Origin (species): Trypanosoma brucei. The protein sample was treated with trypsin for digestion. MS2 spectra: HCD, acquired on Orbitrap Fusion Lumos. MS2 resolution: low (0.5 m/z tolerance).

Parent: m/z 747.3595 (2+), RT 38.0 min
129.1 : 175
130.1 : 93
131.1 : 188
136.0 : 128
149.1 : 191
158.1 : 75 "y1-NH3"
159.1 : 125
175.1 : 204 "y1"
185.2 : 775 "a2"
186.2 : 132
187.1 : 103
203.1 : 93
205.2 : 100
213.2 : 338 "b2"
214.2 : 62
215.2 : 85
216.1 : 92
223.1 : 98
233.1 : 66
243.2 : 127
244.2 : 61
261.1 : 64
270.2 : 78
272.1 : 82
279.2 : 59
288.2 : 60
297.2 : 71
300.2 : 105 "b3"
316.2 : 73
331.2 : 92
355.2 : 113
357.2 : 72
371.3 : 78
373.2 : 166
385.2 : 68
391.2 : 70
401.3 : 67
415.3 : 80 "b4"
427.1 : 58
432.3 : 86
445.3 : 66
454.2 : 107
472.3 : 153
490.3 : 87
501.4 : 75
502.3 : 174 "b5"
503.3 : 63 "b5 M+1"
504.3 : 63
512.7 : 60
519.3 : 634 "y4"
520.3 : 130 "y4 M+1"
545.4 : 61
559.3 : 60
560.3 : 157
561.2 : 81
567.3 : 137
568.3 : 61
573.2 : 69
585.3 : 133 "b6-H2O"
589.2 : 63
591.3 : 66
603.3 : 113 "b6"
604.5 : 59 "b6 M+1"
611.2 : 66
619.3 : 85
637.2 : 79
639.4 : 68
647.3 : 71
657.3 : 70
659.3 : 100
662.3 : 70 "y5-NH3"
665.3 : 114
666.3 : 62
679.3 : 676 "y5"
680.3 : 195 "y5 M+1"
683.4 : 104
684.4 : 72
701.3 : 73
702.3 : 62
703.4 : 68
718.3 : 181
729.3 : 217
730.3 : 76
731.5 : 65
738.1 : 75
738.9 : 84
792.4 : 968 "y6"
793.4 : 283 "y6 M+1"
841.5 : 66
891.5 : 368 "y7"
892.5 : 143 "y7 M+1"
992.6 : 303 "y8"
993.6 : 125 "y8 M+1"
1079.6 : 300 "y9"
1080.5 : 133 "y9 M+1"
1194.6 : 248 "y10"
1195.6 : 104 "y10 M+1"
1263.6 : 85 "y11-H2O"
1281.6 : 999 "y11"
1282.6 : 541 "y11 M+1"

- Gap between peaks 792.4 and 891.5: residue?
  They sit 99.1 apart, and that matches valine (V) (residue mass 99.1).

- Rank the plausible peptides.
  LVSDSTVLC(cam)PSC(cam)R 0.99

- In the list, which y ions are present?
  y1, y4, y5, y6, y7, y8, y9, y10 and y11.